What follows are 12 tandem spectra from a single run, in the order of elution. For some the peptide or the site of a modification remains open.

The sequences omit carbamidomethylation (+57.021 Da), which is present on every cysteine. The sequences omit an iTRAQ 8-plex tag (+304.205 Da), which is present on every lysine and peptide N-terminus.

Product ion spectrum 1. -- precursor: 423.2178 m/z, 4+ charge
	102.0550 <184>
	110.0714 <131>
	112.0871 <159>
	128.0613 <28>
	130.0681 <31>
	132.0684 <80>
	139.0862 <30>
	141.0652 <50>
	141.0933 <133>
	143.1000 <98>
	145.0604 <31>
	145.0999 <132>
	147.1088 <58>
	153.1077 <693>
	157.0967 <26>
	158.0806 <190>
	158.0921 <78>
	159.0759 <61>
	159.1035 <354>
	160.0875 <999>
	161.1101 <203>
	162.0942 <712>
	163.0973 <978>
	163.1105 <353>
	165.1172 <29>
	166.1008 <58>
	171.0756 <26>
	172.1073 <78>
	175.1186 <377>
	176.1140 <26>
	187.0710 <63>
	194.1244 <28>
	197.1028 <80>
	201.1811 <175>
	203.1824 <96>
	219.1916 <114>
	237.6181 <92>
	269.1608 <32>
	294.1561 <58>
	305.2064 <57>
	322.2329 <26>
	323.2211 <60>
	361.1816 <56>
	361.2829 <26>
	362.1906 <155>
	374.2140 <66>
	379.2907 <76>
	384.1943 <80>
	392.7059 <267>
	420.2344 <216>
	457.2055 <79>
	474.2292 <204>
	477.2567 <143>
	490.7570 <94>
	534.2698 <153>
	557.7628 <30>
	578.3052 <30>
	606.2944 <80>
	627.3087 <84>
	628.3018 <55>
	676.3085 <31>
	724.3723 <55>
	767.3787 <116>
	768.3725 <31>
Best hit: DGESGRPGRP(+15.99)GER
Conf.: 90%
Alternative assignments: none
Modified residues: oxidation on P10
Calculated monoisotopic mass: 1688.8497 Da
Explained intensity: 27%
Peak assignments: 175.1186 (y1), 361.1816 (y3), 474.2292 (y4), 237.6181 (y4++), 392.7059 (y7++), 362.1906 (y10+++), 420.2344 (b1), 477.2567 (b2), 606.2944 (b3), 158.0921 (y1-NH3), 457.2055 (y4-NH3), 767.3787 (y7-NH3), 384.1943 (y7-NH3++), 490.7570 (y9-NH3++), 534.2698 (y10-NH3++), 578.3052 (a3), 102.0550 (Imm-E), 112.0871 (Imm-R-NH3)

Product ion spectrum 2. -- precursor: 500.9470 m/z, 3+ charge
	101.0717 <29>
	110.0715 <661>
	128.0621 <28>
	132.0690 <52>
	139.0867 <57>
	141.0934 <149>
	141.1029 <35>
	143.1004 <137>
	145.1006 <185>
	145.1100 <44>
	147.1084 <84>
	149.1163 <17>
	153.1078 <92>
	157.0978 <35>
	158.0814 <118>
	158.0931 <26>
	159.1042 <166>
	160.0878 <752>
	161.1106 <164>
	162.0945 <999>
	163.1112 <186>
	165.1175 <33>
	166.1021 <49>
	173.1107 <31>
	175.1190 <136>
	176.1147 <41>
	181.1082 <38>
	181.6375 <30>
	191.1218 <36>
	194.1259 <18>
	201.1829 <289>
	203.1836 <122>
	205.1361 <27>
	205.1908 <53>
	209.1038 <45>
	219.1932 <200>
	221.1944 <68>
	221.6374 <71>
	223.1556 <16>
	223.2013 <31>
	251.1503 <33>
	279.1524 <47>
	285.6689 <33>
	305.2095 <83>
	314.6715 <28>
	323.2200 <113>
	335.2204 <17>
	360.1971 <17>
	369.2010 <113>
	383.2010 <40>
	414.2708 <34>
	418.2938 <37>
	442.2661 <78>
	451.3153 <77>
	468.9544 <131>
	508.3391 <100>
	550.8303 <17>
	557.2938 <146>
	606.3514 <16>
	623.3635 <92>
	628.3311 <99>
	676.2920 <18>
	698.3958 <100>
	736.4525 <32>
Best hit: HDAHLN(+0.98)GK
Conf.: 99%
Alternative assignments: none
Modified residues: deamidation on N6
Calculated monoisotopic mass: 1499.8306 Da
Explained intensity: 23%
Peak assignments: 451.3153 (y1), 508.3391 (y2), 623.3635 (y3), 736.4525 (y4), 442.2661 (b1), 221.6374 (b1++), 557.2938 (b2), 279.1524 (b2++), 628.3311 (b3), 314.6715 (b3++), 383.2010 (b4++), 606.3514 (y3-NH3), 414.2708 (a1), 110.0715 (Imm-H), 305.2095 (intact tag)

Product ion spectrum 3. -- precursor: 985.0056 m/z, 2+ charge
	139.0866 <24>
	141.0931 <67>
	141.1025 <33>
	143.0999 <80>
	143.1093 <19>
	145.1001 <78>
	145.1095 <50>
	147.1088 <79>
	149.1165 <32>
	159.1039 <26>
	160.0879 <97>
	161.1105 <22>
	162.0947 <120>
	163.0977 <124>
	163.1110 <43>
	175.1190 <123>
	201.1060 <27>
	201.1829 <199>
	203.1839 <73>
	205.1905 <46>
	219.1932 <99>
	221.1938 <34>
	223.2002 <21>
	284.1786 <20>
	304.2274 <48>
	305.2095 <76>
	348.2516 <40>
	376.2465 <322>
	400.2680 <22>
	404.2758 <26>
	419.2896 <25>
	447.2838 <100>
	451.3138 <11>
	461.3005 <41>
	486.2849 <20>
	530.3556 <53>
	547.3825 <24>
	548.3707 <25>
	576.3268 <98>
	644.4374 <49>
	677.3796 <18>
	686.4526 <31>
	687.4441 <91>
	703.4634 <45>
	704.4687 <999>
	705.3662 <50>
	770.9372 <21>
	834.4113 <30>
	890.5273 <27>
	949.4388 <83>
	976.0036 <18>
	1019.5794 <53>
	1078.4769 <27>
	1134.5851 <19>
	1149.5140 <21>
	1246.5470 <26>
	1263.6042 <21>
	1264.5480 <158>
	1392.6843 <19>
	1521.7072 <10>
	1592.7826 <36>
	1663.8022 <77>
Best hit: AAEEEDEADPKR selected as M+1
Conf.: 99%
Alternative assignments: none
Modified residues: only the fixed ones
Calculated monoisotopic mass: 1967.0057 Da
Explained intensity: 57%
Peak assignments: 175.1190 (y1), 704.4687 (y3), 890.5273 (y5), 1019.5794 (y6), 1134.5851 (y7), 1392.6843 (y9), 1521.7072 (y10), 1592.7826 (y11), 376.2465 (b1), 447.2838 (b2), 576.3268 (b3), 705.3662 (b4), 834.4113 (b5), 949.4388 (b6), 1078.4769 (b7), 1149.5140 (b8), 1264.5480 (b9), 687.4441 (y3-NH3), 1246.5470 (b9-H2O), 348.2516 (a1), 419.2896 (a2), 976.0036 (parent-NH3++), 530.3556 (int(PK)), 305.2095 (intact tag)

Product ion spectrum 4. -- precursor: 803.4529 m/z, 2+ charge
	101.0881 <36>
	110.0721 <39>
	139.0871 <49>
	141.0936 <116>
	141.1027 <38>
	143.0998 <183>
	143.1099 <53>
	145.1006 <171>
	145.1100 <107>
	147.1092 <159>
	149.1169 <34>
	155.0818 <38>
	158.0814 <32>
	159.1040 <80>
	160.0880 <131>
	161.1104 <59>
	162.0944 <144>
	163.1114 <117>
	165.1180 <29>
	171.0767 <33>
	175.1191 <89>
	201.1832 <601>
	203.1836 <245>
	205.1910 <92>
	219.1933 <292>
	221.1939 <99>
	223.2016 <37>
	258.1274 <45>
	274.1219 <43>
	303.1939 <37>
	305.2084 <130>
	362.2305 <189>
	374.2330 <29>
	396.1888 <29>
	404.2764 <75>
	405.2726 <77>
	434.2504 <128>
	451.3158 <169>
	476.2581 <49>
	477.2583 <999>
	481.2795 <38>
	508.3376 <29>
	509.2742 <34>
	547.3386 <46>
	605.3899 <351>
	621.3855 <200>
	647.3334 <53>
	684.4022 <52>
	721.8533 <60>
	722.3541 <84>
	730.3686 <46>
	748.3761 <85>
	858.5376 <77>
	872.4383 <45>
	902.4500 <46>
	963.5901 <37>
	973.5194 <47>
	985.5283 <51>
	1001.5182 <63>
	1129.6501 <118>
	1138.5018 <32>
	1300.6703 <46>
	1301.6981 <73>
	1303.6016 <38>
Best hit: GDP(+15.99)GTPGVPGK
Conf.: 75%
Alternative assignments: something else [25%]
Peak assignments: 451.3158 (y1), 508.3376 (y2), 605.3899 (y3), 858.5376 (y6), 1129.6501 (y9), 362.2305 (b1), 477.2583 (b2), 647.3334 (b4), 748.3761 (b5), 902.4500 (b7), 1001.5182 (b8), 730.3686 (b5-H2O), 973.5194 (a8)

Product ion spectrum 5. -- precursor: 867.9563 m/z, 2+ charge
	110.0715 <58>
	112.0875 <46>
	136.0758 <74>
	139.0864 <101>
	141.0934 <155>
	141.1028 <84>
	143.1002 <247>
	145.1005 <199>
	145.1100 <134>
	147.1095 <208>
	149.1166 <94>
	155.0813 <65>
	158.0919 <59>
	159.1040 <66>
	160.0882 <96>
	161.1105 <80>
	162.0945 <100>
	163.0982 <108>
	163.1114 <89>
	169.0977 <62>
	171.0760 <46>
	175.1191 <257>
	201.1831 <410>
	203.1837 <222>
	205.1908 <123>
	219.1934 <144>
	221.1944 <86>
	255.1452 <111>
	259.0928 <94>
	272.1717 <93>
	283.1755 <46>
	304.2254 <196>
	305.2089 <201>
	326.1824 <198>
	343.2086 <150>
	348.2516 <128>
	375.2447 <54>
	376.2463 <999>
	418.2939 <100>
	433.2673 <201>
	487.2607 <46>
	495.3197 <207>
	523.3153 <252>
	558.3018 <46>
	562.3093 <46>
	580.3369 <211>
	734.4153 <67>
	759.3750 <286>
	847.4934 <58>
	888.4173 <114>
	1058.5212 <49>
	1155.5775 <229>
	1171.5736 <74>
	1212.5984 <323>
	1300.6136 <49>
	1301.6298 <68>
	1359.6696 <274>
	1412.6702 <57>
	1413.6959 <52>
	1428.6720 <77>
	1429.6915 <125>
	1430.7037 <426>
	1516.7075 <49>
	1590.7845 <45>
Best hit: AFGPGLQ(+0.98)GGSAGSPAR
Conf.: 98%
Alternative assignments: none
Modified residues: deamidation on Q7
Calculated monoisotopic mass: 1733.9004 Da
Explained intensity: 46%
Peak assignments: 175.1191 (y1), 343.2086 (y3), 487.2607 (y5), 558.3018 (y6), 759.3750 (y9), 888.4173 (y10), 1058.5212 (y12), 1155.5775 (y13), 1212.5984 (y14), 1359.6696 (y15), 376.2463 (b1), 523.3153 (b2), 580.3369 (b3), 734.4153 (b5), 847.4934 (b6), 158.0919 (y1-NH3), 326.1824 (y3-NH3), 348.2516 (a1), 495.3197 (a2), 141.1028 (int(PA-CO)), 155.0813 (int(GP)), 169.0977 (int(PA)), 112.0875 (Imm-R-NH3)

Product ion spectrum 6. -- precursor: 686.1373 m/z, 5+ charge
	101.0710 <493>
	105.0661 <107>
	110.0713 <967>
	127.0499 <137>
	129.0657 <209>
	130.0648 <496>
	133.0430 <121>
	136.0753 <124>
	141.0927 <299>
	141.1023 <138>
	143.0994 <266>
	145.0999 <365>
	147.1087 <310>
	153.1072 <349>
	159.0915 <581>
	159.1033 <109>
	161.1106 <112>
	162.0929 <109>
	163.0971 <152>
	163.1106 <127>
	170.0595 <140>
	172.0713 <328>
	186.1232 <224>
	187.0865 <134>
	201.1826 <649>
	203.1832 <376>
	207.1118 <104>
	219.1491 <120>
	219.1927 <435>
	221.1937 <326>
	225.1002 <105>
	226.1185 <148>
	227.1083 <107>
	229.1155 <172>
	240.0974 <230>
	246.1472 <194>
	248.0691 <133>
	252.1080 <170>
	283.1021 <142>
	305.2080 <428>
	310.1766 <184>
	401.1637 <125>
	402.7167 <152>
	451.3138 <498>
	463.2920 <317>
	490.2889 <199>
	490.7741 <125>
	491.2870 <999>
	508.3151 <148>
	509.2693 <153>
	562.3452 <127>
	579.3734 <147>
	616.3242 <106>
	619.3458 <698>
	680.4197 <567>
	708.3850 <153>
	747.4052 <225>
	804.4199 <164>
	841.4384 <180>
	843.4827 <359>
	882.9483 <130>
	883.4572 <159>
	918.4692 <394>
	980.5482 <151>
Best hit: WQQGNVFSCSVM(+15.99)HEALHNHYTQK selected as M+1
Conf.: 98%
Alternative assignments: none
Modified residues: oxidation on M12
Calculated monoisotopic mass: 3424.6655 Da
Explained intensity: 51%
Peak assignments: 451.3138 (y1), 579.3734 (y2), 680.4197 (y3), 843.4827 (y4), 980.5482 (y5), 490.7741 (y5++), 616.3242 (y7++), 708.3850 (y9++), 841.4384 (y11++), 491.2870 (b1), 619.3458 (b2), 747.4052 (b3), 804.4199 (b4), 918.4692 (b5), 562.3452 (y2-NH3), 463.2920 (a1), 172.0713 (int(GN)), 248.0691 (int(SC)), 252.1080 (int(HN)), 101.0710 (Imm-Q), 110.0713 (Imm-H), 133.0430 (Imm-C(cam)), 136.0753 (Imm-Y), 159.0915 (Imm-W), 305.2080 (intact tag)

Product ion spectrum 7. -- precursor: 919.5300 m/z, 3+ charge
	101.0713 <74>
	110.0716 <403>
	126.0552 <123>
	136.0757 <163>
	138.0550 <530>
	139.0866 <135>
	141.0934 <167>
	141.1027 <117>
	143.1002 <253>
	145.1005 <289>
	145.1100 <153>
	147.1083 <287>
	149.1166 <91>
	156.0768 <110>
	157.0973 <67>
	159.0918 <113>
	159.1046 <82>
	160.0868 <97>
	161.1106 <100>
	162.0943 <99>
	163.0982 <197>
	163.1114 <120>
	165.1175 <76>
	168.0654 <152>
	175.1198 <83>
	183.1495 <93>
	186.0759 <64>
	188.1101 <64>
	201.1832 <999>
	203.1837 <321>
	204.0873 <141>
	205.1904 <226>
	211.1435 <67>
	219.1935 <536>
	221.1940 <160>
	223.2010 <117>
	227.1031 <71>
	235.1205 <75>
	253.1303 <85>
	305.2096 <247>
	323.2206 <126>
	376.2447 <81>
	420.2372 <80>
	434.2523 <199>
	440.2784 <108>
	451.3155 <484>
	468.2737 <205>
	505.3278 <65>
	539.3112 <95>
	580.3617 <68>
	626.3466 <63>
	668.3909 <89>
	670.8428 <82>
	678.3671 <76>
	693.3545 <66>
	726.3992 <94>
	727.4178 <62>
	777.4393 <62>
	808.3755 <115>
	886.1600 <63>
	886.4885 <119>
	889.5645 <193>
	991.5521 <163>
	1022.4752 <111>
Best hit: EMQDVDLAEVKPLVEK selected as M+1
Conf.: 80%
Alternative assignments: something else [20%]
Peak assignments: 451.3155 (y1), 580.3617 (y2), 889.5645 (y5), 434.2523 (b1), 693.3545 (b3), 808.3755 (b4), 1022.4752 (b6), 101.0713 (Imm-Q), 305.2096 (intact tag)

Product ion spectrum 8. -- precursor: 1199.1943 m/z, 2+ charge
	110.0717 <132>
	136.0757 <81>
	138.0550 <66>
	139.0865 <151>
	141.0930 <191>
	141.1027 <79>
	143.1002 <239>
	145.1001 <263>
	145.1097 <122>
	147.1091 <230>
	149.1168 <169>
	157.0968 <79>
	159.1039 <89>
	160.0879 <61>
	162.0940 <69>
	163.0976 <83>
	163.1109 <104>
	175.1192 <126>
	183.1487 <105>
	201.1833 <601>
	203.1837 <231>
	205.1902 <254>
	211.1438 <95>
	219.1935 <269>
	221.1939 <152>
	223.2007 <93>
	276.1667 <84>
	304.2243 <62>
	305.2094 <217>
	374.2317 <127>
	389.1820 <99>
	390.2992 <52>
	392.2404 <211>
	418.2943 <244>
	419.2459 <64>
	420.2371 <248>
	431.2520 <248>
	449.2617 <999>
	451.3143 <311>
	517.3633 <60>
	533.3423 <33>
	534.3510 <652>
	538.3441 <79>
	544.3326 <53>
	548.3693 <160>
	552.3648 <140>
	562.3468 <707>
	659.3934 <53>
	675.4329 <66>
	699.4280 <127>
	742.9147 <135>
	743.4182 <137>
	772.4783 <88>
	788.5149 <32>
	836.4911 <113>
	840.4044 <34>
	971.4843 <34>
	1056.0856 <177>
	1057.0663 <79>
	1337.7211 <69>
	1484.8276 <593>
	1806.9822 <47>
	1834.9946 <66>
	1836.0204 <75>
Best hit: SGIPIVTSPYQIHFTK selected as M+1
Conf.: 99%
Alternative assignments: none
Modified residues: only the fixed ones
Calculated monoisotopic mass: 2395.3725 Da
Explained intensity: 39%
Peak assignments: 451.3143 (y1), 552.3648 (y2), 699.4280 (y3), 836.4911 (y4), 1337.7211 (y8), 1834.9946 (y13), 392.2404 (b1), 449.2617 (b2), 562.3468 (b3), 659.3934 (b4), 772.4783 (b5), 431.2520 (b2-H2O), 544.3326 (b3-H2O), 534.3510 (a3), 110.0717 (Imm-H), 136.0757 (Imm-Y), 305.2094 (intact tag)

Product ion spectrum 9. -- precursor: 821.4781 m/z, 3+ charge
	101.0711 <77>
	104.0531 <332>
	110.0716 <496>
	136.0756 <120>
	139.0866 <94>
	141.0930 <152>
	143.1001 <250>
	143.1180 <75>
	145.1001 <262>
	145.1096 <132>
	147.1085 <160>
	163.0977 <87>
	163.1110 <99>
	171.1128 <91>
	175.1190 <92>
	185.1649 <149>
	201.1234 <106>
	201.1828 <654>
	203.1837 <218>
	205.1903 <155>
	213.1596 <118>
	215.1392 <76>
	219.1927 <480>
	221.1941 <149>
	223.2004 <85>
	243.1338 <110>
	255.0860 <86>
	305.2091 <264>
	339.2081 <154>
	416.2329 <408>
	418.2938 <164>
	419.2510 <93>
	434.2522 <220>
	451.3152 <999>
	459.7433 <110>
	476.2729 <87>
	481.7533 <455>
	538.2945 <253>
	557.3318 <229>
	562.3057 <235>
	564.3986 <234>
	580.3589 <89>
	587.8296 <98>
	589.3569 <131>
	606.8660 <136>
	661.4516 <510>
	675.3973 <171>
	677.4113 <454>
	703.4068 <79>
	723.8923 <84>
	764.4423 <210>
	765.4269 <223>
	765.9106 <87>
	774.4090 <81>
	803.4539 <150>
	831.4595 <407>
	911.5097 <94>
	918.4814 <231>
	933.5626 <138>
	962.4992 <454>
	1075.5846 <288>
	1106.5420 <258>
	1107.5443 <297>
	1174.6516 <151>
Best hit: NGLNQMIVIELGTNPLK
Conf.: 99%
Alternative assignments: none
Modified residues: only the fixed ones
Calculated monoisotopic mass: 2461.4188 Da
Explained intensity: 31%
Peak assignments: 451.3152 (y1), 564.3986 (y2), 661.4516 (y3), 933.5626 (y6), 419.2510 (b1), 476.2729 (b2), 589.3569 (b3), 703.4068 (b4), 831.4595 (b5), 962.4992 (b6), 1075.5846 (b7), 1174.6516 (b8), 101.0711 (Imm-Q), 104.0531 (Imm-M), 305.2091 (intact tag)

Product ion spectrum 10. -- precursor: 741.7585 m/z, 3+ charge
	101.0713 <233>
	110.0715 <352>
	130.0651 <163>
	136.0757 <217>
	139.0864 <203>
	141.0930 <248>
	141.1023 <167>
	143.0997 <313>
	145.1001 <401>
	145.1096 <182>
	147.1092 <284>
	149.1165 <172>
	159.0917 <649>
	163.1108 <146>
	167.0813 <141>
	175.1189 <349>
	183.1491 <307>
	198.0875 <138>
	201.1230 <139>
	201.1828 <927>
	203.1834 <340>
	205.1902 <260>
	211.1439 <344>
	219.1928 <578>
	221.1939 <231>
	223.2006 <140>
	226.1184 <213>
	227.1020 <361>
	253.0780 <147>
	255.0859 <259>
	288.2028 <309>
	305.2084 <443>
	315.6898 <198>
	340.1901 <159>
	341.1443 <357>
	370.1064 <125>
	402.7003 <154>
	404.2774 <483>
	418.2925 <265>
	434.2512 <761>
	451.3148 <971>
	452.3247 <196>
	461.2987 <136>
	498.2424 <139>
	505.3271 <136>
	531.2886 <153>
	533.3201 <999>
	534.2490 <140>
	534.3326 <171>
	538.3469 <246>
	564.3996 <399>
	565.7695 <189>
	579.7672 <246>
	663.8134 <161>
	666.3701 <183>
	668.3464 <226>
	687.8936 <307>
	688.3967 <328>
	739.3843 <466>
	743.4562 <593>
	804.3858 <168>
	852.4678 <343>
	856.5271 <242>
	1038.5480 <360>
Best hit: EVPLLQSLWLAHNEIR selected as M+1
Conf.: 99%
Alternative assignments: none
Modified residues: only the fixed ones
Calculated monoisotopic mass: 2221.2526 Da
Explained intensity: 31%
Peak assignments: 175.1189 (y1), 288.2028 (y2), 531.2886 (y4), 668.3464 (y5), 739.3843 (y6), 852.4678 (y7), 1038.5480 (y8), 434.2512 (b1), 533.3201 (b2), 743.4562 (b4), 505.3271 (a2), 101.0713 (Imm-Q), 110.0715 (Imm-H), 159.0917 (Imm-W)

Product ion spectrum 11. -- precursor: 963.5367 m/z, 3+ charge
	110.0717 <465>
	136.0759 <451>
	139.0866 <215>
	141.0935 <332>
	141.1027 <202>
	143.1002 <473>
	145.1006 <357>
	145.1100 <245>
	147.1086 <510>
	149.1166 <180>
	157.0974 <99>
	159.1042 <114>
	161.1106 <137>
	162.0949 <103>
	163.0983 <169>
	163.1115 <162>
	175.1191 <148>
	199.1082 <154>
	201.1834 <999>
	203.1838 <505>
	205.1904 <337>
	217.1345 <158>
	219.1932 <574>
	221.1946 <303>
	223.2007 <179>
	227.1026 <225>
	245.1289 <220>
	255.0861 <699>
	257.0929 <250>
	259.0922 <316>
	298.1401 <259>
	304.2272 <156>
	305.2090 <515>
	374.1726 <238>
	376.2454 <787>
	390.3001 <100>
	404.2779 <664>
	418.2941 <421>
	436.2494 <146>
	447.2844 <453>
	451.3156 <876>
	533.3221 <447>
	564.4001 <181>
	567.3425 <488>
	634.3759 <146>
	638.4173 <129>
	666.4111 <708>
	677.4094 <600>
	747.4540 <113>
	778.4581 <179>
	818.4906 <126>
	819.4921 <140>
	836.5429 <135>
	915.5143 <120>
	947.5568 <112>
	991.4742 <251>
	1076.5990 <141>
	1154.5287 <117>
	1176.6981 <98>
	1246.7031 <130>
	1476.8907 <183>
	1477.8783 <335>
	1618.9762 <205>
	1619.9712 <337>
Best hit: VYVPTGFSAFPFELLHTPEK selected as M+1
Conf.: 90%
Alternative assignments: none
Modified residues: only the fixed ones
Calculated monoisotopic mass: 2886.5781 Da
Explained intensity: 27%
Peak assignments: 451.3156 (y1), 677.4094 (y3), 778.4581 (y4), 915.5143 (y5), 404.2779 (b1), 567.3425 (b2), 666.4111 (b3), 638.4173 (a3), 110.0717 (Imm-H), 136.0759 (Imm-Y), 305.2090 (intact tag)

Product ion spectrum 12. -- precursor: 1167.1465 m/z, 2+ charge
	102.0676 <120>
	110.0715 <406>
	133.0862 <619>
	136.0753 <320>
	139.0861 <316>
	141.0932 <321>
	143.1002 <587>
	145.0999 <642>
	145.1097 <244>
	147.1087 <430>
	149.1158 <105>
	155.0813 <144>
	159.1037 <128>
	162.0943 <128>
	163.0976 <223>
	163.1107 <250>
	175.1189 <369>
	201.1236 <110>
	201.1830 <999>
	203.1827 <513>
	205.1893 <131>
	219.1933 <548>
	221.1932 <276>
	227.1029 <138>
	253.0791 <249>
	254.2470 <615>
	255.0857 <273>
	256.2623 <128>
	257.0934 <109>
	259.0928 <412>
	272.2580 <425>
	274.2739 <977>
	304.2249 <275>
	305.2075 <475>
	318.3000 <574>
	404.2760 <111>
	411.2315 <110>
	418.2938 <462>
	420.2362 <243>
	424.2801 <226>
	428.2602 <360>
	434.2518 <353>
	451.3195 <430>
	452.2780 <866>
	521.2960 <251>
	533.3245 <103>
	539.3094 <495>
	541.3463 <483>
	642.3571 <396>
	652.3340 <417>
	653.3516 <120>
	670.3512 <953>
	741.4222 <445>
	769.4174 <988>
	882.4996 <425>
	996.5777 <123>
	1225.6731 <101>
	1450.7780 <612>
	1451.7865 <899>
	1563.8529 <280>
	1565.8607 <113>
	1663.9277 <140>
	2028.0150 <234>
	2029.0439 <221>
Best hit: FSMVLPEVEAALAEIPGVR selected as M+1
Conf.: 99%
Alternative assignments: none
Modified residues: only the fixed ones
Calculated monoisotopic mass: 2331.2815 Da
Explained intensity: 37%
Peak assignments: 175.1189 (y1), 428.2602 (y4), 541.3463 (y5), 741.4222 (y7), 996.5777 (y10), 1450.7780 (y14), 1563.8529 (y15), 452.2780 (b1), 539.3094 (b2), 670.3512 (b3), 769.4174 (b4), 882.4996 (b5), 411.2315 (y4-NH3), 653.3516 (y6-NH3), 521.2960 (b2-H2O), 652.3340 (b3-H2O), 424.2801 (a1), 642.3571 (a3), 1451.7865 (y14 M+1)

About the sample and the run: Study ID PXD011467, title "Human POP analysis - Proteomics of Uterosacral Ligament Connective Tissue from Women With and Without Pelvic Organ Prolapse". Taxon: Homo sapiens. Sample details: material: uterosacral ligament connective tissue. Proteolysis: trypsin. Instrument for these spectra: Q Exactive.